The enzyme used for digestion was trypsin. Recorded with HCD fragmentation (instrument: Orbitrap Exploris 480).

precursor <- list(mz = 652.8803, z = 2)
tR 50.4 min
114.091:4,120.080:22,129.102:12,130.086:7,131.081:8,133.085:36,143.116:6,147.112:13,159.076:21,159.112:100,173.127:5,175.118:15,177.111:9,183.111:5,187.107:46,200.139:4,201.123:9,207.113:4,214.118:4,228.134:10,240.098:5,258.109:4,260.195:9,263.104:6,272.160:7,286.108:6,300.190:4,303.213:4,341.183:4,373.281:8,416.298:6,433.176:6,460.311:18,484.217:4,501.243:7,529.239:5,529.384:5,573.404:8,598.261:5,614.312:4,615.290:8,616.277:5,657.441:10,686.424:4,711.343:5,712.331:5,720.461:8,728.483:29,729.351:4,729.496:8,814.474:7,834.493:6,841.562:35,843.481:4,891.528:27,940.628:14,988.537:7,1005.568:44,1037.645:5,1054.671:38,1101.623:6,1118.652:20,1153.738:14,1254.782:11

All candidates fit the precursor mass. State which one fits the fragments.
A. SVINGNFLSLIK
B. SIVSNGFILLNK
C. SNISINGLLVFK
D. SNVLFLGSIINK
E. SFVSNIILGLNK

A, peptide SVINGNFLSLIK.

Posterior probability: 0.99
Labelled peaks:
m/z 147.112: y1
m/z 260.195: y2
m/z 373.281: y3
m/z 460.311: y4
m/z 720.461: y6
m/z 891.528: y8
m/z 1005.568: y9
m/z 1118.652: y10
m/z 187.107: b2
m/z 300.190: b3
m/z 129.102: y1-H2O
m/z 130.086: y1-NH3
m/z 988.537: y9-NH3
m/z 1101.623: y10-NH3
m/z 159.112: a2
m/z 173.127: internal-LS-CO
m/z 183.111: internal-LS-H2O
m/z 200.139: internal-IN-CO
m/z 201.123: internal-LS
m/z 228.134: internal-IN
m/z 120.080: imm(F)